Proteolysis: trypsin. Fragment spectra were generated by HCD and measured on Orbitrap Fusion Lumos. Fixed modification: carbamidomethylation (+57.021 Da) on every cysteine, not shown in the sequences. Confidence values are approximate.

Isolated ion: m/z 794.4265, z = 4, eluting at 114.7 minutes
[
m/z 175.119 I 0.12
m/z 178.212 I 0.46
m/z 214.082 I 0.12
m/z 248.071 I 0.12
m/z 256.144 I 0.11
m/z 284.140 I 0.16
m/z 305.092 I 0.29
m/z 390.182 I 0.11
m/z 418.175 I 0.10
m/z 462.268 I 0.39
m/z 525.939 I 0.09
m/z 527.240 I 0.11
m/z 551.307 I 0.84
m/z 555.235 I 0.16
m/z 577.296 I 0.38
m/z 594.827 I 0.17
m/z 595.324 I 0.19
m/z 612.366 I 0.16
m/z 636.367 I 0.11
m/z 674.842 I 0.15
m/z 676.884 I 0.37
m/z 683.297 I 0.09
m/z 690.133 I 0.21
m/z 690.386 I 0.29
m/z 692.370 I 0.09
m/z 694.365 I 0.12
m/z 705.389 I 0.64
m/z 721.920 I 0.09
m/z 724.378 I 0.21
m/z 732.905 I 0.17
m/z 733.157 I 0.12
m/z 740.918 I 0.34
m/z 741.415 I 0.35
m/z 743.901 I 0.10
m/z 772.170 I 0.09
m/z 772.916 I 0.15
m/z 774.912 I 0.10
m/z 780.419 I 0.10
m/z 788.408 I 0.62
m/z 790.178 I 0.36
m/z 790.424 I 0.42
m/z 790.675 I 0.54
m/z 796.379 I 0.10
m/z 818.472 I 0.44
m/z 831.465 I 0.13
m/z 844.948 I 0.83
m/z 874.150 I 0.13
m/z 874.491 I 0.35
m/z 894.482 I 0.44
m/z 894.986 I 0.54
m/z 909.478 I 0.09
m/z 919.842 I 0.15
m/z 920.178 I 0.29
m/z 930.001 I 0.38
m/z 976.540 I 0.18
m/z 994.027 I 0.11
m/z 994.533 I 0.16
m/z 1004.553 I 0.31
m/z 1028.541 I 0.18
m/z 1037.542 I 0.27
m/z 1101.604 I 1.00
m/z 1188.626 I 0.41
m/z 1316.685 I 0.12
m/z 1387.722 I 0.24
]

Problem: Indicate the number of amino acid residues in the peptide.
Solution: Peptide length = 28 residues.

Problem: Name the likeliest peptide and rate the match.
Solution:
1) SCGLHQLLRGPEVQLVAQSPWLKDSLSR (confident, 99%)

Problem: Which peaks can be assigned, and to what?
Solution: y1 at 175.119 | b2 at 248.071 | int PW-CO at 256.144 | int PW at 284.140 | b3 at 305.092 | b7-NH3++ at 390.182 | b4 at 418.175 | y4 at 462.268 | b14+++ at 525.939 | a5 at 527.240 | y9++ at 551.307 | b5 at 555.235 | y5 at 577.296 | y10++ at 594.827 | y10++ isotope at 595.324 | b12++ at 674.842 | b6 at 683.297 | y12++ at 694.365 | y6 at 705.389 | b13++ at 724.378 | y13++ at 743.901 | b14++ at 788.408 | precursor-NH3++++ at 790.178 | precursor-NH3++++ isotope at 790.424 | precursor-NH3++++ 2nd isotope at 790.675 | b7 at 796.379 | y7 at 818.472 | y22+++ at 831.465 | b15++ at 844.948 | y23+++ at 874.150 | y23+++ isotope at 874.491 | b16++ at 894.482 | b16++ isotope at 894.986 | b8 at 909.478 | y24+++ at 919.842 | y24+++ isotope at 920.178 | b17++ at 930.001 | y26+++ at 976.540 | b18++ at 994.027 | b18++ isotope at 994.533 | y8 at 1004.553 | b19-H2O++ at 1028.541 | b19++ at 1037.542 | y9 at 1101.604 | y10 at 1188.626 | y11 at 1316.685 | y12 at 1387.722

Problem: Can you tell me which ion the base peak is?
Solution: Ion: y9. m/z: 1101.604. Corresponds to the last 9 residues (PWLKDSLSR), charge 1+.